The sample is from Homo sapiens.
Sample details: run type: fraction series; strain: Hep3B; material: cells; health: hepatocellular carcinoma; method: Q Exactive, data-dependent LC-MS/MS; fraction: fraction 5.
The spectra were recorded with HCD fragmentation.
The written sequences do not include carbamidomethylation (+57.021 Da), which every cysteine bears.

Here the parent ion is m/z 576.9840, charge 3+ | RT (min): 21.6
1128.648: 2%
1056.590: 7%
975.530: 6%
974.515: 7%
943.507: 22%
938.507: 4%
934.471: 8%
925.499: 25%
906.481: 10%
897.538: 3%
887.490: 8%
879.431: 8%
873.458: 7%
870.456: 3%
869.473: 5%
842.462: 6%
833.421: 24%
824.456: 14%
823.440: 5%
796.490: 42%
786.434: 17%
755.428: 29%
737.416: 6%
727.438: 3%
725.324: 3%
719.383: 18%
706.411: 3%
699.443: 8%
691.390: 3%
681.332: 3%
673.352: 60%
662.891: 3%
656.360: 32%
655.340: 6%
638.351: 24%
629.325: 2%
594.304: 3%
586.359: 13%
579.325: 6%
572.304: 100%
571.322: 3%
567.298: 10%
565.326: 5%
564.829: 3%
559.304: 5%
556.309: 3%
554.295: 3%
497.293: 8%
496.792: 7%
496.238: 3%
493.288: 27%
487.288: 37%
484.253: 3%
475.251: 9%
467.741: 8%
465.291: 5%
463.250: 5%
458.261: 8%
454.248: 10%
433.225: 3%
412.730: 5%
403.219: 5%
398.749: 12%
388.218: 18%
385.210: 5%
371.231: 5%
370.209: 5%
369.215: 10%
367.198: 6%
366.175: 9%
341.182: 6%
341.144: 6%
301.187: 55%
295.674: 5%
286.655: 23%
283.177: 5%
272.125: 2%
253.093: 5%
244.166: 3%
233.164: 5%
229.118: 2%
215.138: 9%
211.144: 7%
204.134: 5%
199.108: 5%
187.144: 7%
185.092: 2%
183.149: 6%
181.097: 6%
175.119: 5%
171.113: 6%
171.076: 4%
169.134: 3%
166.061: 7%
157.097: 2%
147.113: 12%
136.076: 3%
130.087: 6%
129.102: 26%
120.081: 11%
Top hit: KLESPTVSTLTPSSPGK
Probability correct: 99%
Other candidates: nothing close
PTMs: none
Monoisotopic mass: 1727.9305 Da
Share of listed intensity explained: 60%
Neutral mass: 1727.930 Da
Ion assignments: y6 572.304, y7 673.352, y3 301.187, b6 656.360, b7 755.428, y1-H2O 129.102, b9-H2O 925.499, b6-H2O 638.351, y6 2+ 286.655, b9 943.507, y4 388.218, y8 786.434, b8-H2O 824.456, y1 147.113, b7-H2O 2+ 369.215, y5 475.251, int TL 215.138, y9 887.490, b4 458.261, b10 1056.590, int TL-CO 187.144, y10 974.515, y7-H2O 655.340, y1-NH3 130.087, b11 2+ 579.325, b8 842.462, b7-H2O 737.416, int PT-CO 171.113, int PT-H2O 181.097, b9-H2O 2+ 463.250, int PT 199.108, y8-NH3 2+ 385.210, b8-H2O 2+ 412.730, y3-H2O 283.177, int STLT 403.219, y4-H2O 370.209, y9-H2O 869.473, y2 204.134, b3 371.231, y6-H2O 554.295, a7 727.438, y9-NH3 870.456, int SP-CO 157.097, int SP 185.092, int PSS 272.125